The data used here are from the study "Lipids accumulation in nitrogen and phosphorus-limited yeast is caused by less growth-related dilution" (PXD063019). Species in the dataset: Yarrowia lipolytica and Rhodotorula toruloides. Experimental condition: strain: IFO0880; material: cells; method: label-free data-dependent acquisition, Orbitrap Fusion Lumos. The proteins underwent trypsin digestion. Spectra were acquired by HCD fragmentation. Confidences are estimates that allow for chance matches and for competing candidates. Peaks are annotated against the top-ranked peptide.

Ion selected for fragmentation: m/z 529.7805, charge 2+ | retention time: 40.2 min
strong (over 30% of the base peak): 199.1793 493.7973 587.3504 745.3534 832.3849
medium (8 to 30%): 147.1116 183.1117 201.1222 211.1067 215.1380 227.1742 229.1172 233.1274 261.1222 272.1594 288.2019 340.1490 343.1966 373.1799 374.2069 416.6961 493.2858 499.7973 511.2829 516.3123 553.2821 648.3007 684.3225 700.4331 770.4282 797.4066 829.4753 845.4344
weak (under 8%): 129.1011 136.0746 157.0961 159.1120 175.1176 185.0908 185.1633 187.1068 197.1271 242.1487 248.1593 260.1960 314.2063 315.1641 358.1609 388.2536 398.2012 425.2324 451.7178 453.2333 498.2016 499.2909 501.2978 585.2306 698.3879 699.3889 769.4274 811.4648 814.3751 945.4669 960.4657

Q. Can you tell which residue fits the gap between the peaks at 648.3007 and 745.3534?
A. The interval measures 97.0527 and matches proline (P), residue mass 97.0528.

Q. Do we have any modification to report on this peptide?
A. No reportable modification.

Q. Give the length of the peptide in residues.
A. The peptide has 10 residues.

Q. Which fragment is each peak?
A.
832.38,y8
199.18,a2
745.35,y7
648.30,y6
227.17,b2
373.18,y7²⁺
416.70,y8²⁺
147.11,y1
248.16,y2
314.21,b3
945.47,y9
814.38,y8-H2O
498.20,int. PPMGD
129.10,y1-H2O

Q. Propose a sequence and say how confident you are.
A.
1. IISPPMGDTK (prob. 99%)
Likely co-fragmented peptide: EVELAQQIK [z=2] - b2 229.12, y2 260.20, b3 358.16, y3 388.25, y4 516.31, y5 587.35, y6 700.43, y7 829.48